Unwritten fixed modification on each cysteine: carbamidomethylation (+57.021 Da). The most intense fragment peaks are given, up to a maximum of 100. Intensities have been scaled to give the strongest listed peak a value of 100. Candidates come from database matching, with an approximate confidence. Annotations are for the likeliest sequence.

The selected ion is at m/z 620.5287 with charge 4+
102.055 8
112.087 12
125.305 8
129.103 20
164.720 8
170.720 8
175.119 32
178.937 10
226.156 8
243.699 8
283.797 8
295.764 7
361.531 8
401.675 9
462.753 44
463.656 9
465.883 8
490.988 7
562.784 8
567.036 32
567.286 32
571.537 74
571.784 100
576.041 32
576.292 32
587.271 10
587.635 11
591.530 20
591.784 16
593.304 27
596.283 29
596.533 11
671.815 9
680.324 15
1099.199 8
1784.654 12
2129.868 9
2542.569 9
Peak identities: -
Proposed peptides: no reliable match

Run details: The sample comes from Homo sapiens. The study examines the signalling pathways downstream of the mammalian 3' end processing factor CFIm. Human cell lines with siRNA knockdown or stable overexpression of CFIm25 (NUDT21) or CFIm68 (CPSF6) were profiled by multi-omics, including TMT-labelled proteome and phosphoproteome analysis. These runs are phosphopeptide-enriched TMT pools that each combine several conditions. Recorded for this sample: material: cultured cells (cell line). The experiment used Q Exactive HF as its mass spectrometer.